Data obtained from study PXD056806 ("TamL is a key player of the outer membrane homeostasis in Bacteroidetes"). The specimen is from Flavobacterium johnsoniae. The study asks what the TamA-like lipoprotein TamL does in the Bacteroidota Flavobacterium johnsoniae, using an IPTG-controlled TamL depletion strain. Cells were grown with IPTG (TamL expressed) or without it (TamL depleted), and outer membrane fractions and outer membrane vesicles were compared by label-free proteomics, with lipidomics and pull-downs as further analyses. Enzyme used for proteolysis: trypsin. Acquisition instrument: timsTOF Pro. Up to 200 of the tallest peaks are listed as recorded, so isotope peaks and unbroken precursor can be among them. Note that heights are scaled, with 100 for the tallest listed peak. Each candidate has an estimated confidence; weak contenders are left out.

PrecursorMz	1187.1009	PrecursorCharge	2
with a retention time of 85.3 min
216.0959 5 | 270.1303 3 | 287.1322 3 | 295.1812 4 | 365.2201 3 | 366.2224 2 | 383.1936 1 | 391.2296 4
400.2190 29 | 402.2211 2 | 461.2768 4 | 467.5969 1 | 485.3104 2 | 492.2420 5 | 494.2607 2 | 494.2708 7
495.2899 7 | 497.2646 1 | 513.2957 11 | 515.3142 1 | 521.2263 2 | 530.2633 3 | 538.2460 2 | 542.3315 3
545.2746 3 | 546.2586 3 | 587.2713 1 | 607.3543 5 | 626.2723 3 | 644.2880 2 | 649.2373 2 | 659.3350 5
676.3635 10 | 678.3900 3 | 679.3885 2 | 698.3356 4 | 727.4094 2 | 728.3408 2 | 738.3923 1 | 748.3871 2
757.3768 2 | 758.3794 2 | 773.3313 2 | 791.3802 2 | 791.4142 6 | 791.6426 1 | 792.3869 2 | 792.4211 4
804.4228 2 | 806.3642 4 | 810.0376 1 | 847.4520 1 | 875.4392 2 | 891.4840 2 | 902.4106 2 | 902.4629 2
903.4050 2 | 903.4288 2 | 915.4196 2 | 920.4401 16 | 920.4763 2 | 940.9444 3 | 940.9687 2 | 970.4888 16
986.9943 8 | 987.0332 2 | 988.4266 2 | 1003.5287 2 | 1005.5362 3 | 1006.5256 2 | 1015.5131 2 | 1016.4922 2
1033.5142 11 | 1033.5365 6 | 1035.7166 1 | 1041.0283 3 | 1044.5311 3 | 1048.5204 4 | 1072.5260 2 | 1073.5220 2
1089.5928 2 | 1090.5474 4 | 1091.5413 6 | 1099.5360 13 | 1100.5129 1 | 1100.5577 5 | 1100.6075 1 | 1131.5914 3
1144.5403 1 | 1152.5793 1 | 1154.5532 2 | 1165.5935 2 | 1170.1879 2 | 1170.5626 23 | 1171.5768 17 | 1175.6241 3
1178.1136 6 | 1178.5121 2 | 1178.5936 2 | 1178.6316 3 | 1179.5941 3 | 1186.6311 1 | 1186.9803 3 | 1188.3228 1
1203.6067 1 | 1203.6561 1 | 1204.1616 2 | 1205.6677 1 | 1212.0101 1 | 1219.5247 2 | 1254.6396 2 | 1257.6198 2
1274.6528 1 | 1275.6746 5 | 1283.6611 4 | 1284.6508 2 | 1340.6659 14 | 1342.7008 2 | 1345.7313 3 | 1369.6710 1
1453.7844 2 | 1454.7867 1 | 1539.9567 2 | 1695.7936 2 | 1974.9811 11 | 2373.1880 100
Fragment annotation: {"365.2201": "y(3)", "494.2607": "y(4)", "607.3543": "y(5)", "678.3900": "y(6)", "970.4888": "y(8)", "1099.5360": "y(9)", "1170.5626": "y(10)", "1283.6611": "y(11)", "1340.6659": "y(12)", "1453.7844": "y(13)", "216.0959": "b(2)", "287.1322": "b(3)", "400.2190": "b(4)", "513.2957": "b(5)", "676.3635": "b(6)", "791.3802": "b(7)", "920.4401": "b(8)", "1033.5142": "b(9)", "1090.5474": "b(10)", "1203.6067": "b(11)", "1274.6528": "b(12)", "1695.7936": "b(15)", "1152.5793": "y(10)-18", "383.1936": "b(4)-17", "495.2899": "b(5)-18", "659.3350": "b(6)-17", "902.4106": "b(8)-18", "1015.5131": "b(9)-18", "1016.4922": "b(9)-17", "1072.5260": "b(10)-18", "1073.5220": "b(10)-17", "1257.6198": "b(12)-17", "485.3104": "a(5)", "1175.6241": "a(11)", "1178.1136": "precursor-18^2+", "1178.5936": "precursor-17^2+", "2373.1880": "precursor", "461.2768": "int AILY", "521.2263": "int LYDE", "679.3885": "y(6) isotope", "792.3869": "b(7) isotope", "1454.7867": "y(13) isotope"}
Matches: {"NTAILYDELGLAEYEAIEAFK": "99%"}
PTMs: none | Theoretical neutral mass: 2372.1788 Da | Precursor mass error: +3.6 ppm | Explained intensity: 59% | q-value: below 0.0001 | Neutral mass: 2372.187 Da